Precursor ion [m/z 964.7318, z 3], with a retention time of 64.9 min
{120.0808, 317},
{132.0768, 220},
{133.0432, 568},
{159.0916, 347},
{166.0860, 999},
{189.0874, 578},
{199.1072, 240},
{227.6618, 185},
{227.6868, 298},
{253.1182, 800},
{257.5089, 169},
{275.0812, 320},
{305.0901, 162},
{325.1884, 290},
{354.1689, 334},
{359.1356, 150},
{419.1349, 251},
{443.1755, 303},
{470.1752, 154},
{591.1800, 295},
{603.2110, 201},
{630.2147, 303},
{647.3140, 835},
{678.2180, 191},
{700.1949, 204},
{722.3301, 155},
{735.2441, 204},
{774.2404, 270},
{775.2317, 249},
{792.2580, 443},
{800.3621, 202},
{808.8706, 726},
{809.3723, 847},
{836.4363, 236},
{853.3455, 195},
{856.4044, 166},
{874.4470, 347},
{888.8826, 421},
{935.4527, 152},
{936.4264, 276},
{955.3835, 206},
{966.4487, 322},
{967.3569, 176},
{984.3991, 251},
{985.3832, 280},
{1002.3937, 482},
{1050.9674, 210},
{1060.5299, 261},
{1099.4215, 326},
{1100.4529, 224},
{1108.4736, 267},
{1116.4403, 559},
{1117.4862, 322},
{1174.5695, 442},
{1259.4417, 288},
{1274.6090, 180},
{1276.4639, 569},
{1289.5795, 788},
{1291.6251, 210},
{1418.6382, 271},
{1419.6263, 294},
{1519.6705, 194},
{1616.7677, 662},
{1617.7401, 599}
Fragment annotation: imm(F) 120.0808, imm(C(cam)) 133.0432, imm(W) 159.0916, y1 166.0860, TS internal 189.0874, PT internal 199.1072, y2 253.1182, C[+57.0215]N internal 275.0812, b3 305.0901, PLN internal 325.1884, y3 354.1689, C[+57.0215]PT internal 359.1356, b4 419.1349, PTED internal 443.1755, b6 591.1800, y6 647.3140, b7 678.2180, b8 735.2441, b9-H2O 774.2404, b9-NH3 775.2317, b9 792.2580, y15-NH3++ 800.3621, y15++ 808.8706, y15++ M+1 809.3723, y8 874.4470, y16++ 888.8826, b11-H2O 984.3991, b11-NH3 985.3832, b11 1002.3937, y19++ 1050.9674, y9 1060.5299, b12-NH3 1099.4215, b12 1116.4403, y11 1174.5695, b13-NH3 1259.4417, b13 1276.4639, y12 1289.5795, y13 1418.6382, y14 1519.6705
Assignment: SGC[+57.0215]NGDSGGPLNC[+57.0215]PTEDGGWQVHGVTSF (prob. 99%)
Chemical formula: C119H174N36O45S2
Calculated mass: 2891.1875 Da
Precursor error: -4.8 ppm
Explained intensity: 71%
Cleavages seen: 19 of 27
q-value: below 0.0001
Observed mass: 2891.174 Da
Residues the ladder does not order: S1-C3, G5-D6, P10-L11, Q21-V22, H23-V25

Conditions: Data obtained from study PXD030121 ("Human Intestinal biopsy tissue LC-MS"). This one is from Homo sapiens. Sample conditions: material: colon biopsy tissue; clinical group: severe ulcerative colitis; treatment: none (no infliximab history). Protease used: trypsin. Precursors were fragmented using HCD; instrument: Orbitrap Exploris 480.